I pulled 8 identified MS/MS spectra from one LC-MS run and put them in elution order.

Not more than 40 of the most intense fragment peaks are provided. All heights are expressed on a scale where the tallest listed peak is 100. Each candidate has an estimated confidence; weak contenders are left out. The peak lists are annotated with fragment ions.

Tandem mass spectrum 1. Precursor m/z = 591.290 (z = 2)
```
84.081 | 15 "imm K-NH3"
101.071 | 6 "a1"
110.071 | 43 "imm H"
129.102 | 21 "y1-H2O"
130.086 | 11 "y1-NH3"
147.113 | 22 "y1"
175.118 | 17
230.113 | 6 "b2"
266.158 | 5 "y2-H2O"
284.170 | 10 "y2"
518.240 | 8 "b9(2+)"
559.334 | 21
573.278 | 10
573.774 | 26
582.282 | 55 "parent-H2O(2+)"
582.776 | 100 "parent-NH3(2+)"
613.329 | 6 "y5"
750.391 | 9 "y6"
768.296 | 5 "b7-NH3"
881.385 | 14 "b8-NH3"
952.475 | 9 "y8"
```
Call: QTAMHSELHK, probability 99%
Mods: none | Elemental formula: C49H80N16O16S | Precursor neutral mass: 1180.565 Da

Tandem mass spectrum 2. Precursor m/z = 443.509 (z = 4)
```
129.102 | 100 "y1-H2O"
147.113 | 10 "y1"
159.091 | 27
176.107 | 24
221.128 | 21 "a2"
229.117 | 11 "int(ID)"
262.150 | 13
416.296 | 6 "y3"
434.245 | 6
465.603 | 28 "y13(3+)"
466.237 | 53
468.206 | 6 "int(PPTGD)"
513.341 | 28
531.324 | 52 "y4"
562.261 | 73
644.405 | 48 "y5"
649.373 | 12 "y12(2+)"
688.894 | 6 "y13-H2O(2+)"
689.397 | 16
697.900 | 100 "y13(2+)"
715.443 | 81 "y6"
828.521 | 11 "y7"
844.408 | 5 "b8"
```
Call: FTKPPTGDVLAIDRIK, probability 99%
Mods: none | Elemental formula: C81H135N21O23 | Precursor neutral mass: 1770.007 Da

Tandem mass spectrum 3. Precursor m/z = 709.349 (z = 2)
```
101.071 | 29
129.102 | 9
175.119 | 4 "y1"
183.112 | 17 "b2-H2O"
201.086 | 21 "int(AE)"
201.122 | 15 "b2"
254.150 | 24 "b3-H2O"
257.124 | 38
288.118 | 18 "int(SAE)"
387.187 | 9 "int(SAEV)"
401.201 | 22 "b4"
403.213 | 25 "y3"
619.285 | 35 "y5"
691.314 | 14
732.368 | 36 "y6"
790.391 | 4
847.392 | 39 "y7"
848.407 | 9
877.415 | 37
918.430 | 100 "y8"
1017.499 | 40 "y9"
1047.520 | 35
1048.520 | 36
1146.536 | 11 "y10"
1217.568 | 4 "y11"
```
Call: LSAEVADLSEPMR, probability 99%
Mods: none | Elemental formula: C59H100N16O22S | Precursor neutral mass: 1416.683 Da

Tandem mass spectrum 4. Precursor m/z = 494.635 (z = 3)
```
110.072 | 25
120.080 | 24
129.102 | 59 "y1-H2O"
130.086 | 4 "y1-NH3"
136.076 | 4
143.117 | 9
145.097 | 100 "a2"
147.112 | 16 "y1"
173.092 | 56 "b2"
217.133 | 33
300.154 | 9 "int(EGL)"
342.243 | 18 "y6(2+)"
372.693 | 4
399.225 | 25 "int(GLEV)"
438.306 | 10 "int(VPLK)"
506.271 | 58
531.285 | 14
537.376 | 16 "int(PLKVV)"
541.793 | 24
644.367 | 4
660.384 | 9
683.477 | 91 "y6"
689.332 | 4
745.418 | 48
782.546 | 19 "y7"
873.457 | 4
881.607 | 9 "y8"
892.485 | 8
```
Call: TAEGLEVVPLKVVK, probability 90%
Mods: none | Elemental formula: C68H120N16O20 | Precursor neutral mass: 1480.883 Da

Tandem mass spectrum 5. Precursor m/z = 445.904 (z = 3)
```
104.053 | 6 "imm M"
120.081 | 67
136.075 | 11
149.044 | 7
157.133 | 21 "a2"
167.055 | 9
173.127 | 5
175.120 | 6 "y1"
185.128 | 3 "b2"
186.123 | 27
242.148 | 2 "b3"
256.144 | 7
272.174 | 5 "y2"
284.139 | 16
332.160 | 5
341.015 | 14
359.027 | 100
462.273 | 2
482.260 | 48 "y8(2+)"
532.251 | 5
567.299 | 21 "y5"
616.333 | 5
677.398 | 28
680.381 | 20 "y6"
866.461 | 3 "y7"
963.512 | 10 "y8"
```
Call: IAGMPWLGHTPR, probability 99%
Mods: none | Elemental formula: C61H94N18O14S | Precursor neutral mass: 1334.690 Da

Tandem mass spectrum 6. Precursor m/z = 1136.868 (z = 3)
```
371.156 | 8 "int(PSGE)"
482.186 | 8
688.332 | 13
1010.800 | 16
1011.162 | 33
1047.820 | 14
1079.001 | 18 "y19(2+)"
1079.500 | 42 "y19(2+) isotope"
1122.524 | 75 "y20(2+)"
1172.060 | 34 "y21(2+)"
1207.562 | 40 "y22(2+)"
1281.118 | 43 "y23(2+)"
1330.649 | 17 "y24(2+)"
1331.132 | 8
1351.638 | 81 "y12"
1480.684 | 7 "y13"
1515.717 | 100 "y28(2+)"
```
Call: SYQPSGEVFAVSPSNQHLEPEETTNYEIGAK, probability 90%
Mods: none | Elemental formula: C149H222N38O54 | Precursor neutral mass: 3407.582 Da

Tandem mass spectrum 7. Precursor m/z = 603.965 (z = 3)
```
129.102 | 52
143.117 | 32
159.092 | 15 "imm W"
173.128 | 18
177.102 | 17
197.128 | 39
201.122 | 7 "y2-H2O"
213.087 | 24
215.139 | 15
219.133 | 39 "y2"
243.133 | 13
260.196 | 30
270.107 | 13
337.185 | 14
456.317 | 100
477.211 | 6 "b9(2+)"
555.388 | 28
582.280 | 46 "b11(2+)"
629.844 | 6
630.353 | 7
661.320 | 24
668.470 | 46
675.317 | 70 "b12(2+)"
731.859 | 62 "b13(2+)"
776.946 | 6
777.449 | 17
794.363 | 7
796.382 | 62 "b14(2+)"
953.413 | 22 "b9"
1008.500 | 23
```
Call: GMEKPSDHAPIWLELS, probability 90%
Mods: none | Elemental formula: C81H124N20O25S | Precursor neutral mass: 1808.873 Da

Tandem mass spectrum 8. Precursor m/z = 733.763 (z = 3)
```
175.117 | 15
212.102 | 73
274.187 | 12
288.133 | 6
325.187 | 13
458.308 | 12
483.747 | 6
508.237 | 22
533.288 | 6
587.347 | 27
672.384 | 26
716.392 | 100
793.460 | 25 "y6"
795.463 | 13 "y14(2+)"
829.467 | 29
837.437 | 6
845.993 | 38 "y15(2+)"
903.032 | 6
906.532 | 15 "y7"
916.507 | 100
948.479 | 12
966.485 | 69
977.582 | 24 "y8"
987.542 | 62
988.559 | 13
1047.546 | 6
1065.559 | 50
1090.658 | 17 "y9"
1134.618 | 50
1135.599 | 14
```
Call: LAPNITATDLVLALTEFLRK, probability 90%
Mods: none | Elemental formula: C101H171N25O29 | Precursor neutral mass: 2198.267 Da

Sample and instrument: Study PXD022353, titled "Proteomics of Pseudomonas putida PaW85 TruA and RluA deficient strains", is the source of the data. Organism of origin: Pseudomonas putida KT2440. The sample: strain: PaW85 (KT2440 isogenic); material: whole cells; genotype: truA deletion; medium: M9 glucose + casamino acids; time: mid-log phase. The sample was digested using trypsin. The data come from LTQ Orbitrap XL.